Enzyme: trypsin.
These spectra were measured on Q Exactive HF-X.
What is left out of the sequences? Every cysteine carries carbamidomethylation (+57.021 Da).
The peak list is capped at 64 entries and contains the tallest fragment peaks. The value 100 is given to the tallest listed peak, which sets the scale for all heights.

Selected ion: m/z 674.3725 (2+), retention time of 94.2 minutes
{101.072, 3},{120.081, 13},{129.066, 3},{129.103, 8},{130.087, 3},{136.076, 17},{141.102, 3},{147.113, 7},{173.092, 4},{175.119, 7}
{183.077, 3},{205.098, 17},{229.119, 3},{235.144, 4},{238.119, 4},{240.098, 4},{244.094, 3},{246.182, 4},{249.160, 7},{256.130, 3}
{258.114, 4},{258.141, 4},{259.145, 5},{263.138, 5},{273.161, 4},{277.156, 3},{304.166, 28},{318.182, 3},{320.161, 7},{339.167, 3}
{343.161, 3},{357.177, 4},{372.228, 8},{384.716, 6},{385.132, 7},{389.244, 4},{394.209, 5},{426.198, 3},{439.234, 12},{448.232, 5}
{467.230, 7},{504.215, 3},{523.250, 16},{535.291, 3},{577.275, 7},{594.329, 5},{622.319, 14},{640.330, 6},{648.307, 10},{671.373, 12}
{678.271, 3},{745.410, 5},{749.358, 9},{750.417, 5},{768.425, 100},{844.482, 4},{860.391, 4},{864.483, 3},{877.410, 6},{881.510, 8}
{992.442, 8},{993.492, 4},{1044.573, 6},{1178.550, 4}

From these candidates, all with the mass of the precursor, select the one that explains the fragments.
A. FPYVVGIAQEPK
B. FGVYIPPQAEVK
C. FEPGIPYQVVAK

Answer: B
The b and y ion matches total 1 for A, 10 for B and 1 for C.

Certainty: 90%
Peak identities:
Imm-Q: 101.072
Imm-F: 120.081
y1-H2O: 129.103
y1-NH3: 130.087
Imm-Y: 136.076
y1: 147.113
b2: 205.098
int. EV: 229.119
int. VY-CO: 235.144
y2: 246.182
int. YI-CO: 249.160
int. VY: 263.138
int. YI: 277.156
b3: 304.166
int. GVY: 320.161
y7 2+: 384.716
int. PPQA: 394.209
int. PQAE: 426.198
a4: 439.234
b4: 467.230
int. PPQAE: 523.250
int. PPQAEV: 622.319
y6: 671.373
y7-H2O: 750.417
y7: 768.425
y8-NH3: 864.483
y8: 881.510
y9: 1044.573